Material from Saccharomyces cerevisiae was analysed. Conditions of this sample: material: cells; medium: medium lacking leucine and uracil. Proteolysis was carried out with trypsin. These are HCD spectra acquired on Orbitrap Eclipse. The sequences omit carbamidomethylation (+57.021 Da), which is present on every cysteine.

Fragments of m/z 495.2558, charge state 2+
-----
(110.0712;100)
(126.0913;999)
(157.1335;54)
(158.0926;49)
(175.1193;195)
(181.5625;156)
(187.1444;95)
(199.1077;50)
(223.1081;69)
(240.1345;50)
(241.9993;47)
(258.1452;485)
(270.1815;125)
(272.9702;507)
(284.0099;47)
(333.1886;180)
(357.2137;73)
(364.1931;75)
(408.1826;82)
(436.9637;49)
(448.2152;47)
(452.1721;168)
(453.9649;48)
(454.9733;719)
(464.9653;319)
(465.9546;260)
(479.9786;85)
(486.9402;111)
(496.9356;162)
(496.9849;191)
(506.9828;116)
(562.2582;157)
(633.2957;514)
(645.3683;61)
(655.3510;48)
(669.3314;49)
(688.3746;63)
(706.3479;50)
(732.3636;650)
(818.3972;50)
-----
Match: SK[Acetyl]VANDTGR (99%)
Modified residues: acetylation on K2
Chemical formula: C39H68N14O16
Calculated mass: 988.4938 Da
Intensity explained: 46%
Taxon: Saccharomyces cerevisiae
Order not shown by the fragments: S1-K2, T7-G8
Explained peaks:
-----
(110.0712;100) [?]
(126.0913;999) [K(ac)-NH3 immonium]
(157.1335;54) [?]
(158.0926;49) [y(1)-NH3]
(175.1193;195) [y(1)]
(181.5625;156) [?]
(187.1444;95) [?]
(199.1077;50) [?]
(223.1081;69) [?]
(240.1345;50) [b(2)-H2O]
(241.9993;47) [?]
(258.1452;485) [b(2)]
(270.1815;125) [?]
(272.9702;507) [?]
(284.0099;47) [?]
(333.1886;180) [y(3)]
(357.2137;73) [b(3)]
(364.1931;75) [?]
(408.1826;82) [?]
(436.9637;49) [?]
(448.2152;47) [y(4)]
(452.1721;168) [?]
(453.9649;48) [?]
(454.9733;719) [?]
(464.9653;319) [?]
(465.9546;260) [?]
(479.9786;85) [?]
(486.9402;111) [?]
(496.9356;162) [?]
(496.9849;191) [?]
(506.9828;116) [?]
(562.2582;157) [y(5)]
(633.2957;514) [y(6)]
(645.3683;61) [?]
(655.3510;48) [?]
(669.3314;49) [?]
(688.3746;63) [?]
(706.3479;50) [?]
(732.3636;650) [y(7)]
(818.3972;50) [?]
-----